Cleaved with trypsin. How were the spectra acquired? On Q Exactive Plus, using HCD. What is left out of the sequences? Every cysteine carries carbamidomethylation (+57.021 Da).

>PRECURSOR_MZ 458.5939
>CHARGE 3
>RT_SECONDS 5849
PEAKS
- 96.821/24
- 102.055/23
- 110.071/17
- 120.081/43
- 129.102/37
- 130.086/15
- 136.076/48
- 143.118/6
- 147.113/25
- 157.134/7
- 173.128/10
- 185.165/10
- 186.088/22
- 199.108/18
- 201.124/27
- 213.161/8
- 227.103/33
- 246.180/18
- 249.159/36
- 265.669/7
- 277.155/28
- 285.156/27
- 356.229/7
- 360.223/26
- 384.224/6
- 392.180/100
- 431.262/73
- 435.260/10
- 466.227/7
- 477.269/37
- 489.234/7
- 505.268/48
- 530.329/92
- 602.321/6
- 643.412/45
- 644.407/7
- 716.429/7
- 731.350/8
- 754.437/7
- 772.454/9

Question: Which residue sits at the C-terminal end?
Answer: K = lysine.

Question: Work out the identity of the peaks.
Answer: Imm-E at 102.06; y1-H2O at 129.10; y1-NH3 at 130.09; Imm-Y at 136.08; y1 at 147.11; internal LV-CO at 185.17; internal AN at 186.09; internal PE-CO at 199.11; internal LV at 213.16; internal PE at 227.10; y2 at 246.18; a2 at 249.16; y5^2 at 265.67; b2 at 277.16; internal VAN at 285.16; y3 at 360.22; internal VANV at 384.22; b3 at 392.18; y4 at 431.26; y8^2 at 435.26; a4 at 477.27; b4 at 505.27; y5 at 530.33; b5 at 602.32; y6 at 643.41; b6 at 731.35; y7-H2O at 754.44; y7 at 772.45

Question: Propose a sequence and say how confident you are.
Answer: YIDIPELVANVK
Estimated confidence: 99%